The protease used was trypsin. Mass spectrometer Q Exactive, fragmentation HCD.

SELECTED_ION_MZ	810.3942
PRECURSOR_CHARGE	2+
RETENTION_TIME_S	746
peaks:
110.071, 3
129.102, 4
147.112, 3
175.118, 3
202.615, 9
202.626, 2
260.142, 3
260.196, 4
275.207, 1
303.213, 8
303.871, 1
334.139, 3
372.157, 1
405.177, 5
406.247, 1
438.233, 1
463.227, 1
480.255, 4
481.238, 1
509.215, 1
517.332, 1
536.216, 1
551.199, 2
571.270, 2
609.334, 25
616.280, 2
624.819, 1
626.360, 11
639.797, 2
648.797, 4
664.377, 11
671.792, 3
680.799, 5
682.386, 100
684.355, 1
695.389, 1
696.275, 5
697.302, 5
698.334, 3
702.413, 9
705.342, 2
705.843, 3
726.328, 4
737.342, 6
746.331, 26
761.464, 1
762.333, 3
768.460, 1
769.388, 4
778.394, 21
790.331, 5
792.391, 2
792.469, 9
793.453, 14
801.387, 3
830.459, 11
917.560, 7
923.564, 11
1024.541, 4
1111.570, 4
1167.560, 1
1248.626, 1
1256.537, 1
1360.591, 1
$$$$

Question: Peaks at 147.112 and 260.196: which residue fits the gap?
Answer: The distance between the peaks is 113.084, which fits the residue mass of leucine or isoleucine (L/I), 113.084.

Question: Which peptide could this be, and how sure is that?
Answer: (pyro)-QLM(ox)HSGHPSEKEIK, probability 0.99

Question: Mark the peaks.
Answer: 110.071 -> Imm-H, 129.102 -> y1-H2O, 147.112 -> y1, 260.196 -> y2, 372.157 -> b3, 509.215 -> b4, 517.332 -> y4, 616.280 -> b11++, 624.819 -> y11++, 671.792 -> b12-H2O++, 680.799 -> b12++, 698.334 -> y12++, 726.328 -> b7-CH4SO, 737.342 -> b13++, 762.333 -> a7, 778.394 -> precursor-CH4SO++, 790.331 -> b7, 801.387 -> precursor-H2O++, 830.459 -> y7, 1024.541 -> y9, 1111.570 -> y10, 1248.626 -> y11, 1360.591 -> b12

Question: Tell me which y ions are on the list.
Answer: y1, y2, y4, y7, y9, y10, y11 and y12.

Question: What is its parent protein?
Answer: Spectrin beta chain, non-erythrocytic 1 (SPTBN1, Q01082), residues 914 to 927.